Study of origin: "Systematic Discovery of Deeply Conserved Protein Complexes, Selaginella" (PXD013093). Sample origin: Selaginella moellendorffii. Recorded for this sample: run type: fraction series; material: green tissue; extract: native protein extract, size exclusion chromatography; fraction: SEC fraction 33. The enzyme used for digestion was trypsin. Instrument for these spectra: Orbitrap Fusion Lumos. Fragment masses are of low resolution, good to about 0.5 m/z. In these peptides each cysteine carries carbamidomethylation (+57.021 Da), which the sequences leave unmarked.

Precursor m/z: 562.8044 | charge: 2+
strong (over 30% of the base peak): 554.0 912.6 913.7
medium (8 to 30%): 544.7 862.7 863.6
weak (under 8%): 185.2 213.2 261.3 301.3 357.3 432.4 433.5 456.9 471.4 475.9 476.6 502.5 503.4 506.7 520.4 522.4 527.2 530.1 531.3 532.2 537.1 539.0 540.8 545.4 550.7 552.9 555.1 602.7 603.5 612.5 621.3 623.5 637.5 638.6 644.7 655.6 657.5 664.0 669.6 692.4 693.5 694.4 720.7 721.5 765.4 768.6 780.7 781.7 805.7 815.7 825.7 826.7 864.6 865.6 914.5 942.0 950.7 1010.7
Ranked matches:
#1 VISGMDIVYK [almost certain]
Modified residues: none | Chemical formula: C51H85N11O15S | Theoretical neutral mass: 1123.5947 Da | Backbone bonds with an ion: 4 of 9 | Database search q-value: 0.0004 | Order taken from the database: V1-I2, G4-M5, I7-K10
Explained peaks:
m/z 912.6: y8
m/z 913.7: y8 isotope
m/z 554.0: parent-18^2+
m/z 185.2: a2
m/z 213.2: b2
m/z 825.7: y7
m/z 637.5: y5
m/z 603.5: b6
m/z 456.9: y8^2+
m/z 826.7: y7 isotope
m/z 638.6: y5 isotope